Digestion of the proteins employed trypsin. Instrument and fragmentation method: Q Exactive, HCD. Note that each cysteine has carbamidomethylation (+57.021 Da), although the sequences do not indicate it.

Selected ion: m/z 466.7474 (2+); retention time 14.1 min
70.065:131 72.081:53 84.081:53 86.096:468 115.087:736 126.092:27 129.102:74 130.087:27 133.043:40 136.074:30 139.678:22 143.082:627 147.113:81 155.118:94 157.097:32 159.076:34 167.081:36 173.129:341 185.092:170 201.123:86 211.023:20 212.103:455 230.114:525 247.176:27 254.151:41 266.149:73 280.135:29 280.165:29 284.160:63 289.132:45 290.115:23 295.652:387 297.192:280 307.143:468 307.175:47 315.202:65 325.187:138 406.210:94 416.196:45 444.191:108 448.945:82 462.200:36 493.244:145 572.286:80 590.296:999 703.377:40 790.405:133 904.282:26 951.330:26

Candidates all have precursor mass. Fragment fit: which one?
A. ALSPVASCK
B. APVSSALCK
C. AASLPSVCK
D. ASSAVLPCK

C, sequence AASLPSVCK. The b and y ion matches total 2 for A, 2 for B, 10 for C and 3 for D.

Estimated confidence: 0.99
Peak identities:
147.113 → y1 +K
307.143 → y2 +C
406.210 → y3 +V
493.244 → y4 +S
590.296 → y5 +P
295.652 → y5^2+
703.377 → y6 +L
790.405 → y7 +S
143.082 → b2 +AA
230.114 → b3 +S
129.102 → y1-18
130.087 → y1-17
289.132 → y2-18
290.115 → y2-17
572.286 → y5-18
212.103 → b3-18
325.187 → b4-18
115.087 → a2
157.097 → int. PS-28
159.076 → int. AS
167.081 → int. PS-18
173.129 → int. SL-28
185.092 → int. PS
201.123 → int. SL
266.149 → int. PSV-18
284.160 → int. PSV
444.191 → int. PSVC
70.065 → P immonium
72.081 → V immonium
84.081 → K-17 immonium
86.096 → L/I immonium
133.043 → C(cam) immonium